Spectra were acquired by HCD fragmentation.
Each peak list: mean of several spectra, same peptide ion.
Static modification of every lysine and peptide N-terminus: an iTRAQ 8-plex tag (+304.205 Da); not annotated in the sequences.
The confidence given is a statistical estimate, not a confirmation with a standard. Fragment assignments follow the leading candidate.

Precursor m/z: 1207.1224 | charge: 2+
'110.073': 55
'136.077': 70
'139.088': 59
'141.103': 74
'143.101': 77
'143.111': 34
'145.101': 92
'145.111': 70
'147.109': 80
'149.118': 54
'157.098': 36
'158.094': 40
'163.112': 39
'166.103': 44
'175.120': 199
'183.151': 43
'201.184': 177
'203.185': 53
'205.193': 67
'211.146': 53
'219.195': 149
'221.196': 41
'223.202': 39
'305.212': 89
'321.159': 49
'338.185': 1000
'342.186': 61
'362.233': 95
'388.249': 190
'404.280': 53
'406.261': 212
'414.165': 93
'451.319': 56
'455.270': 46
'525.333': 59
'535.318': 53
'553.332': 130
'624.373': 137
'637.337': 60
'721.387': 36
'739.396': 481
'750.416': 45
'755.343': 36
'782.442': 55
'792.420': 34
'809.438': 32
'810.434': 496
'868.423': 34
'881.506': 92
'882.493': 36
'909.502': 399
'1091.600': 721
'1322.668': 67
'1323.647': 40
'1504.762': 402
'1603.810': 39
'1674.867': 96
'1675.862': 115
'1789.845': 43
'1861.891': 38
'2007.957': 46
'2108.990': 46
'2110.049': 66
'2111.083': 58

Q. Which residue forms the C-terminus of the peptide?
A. It is arginine (R).

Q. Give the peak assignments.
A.
y1 175.120
y2 338.185
y5 637.337
y6 750.416
y9 1091.600
y13 1504.762
y14 1603.810
y15 1674.867
y18 2007.957
b1 406.261
b2 553.332
b3 624.373
b4 739.396
b5 810.434
b6 909.502
b10 1322.668
y1-NH3 158.094
y2-NH3 321.159
b2-H2O 535.318
b4-H2O 721.387
b5-H2O 792.420
a2 525.333
a5 782.442
a6 881.506
internal-PL-CO 183.151
internal-PL 211.146
internal-PLM 342.186
internal-PNSD 414.165
internal-PLMI 455.270
imm(Y) 136.077
cleaved tag 305.212
y15 isotope 1675.862

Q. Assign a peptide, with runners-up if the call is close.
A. TFADAVPNSDPLMILADYR, probability 99%

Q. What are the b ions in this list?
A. b1, b2, b3, b4, b5, b6 and b10.

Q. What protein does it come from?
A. Periplasmic trehalase (treA, P13482), residues 62 to 80.

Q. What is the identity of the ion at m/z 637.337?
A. At m/z 637.337 the ion is y5, which denotes the last 5 residues (LADYR), charge 1+.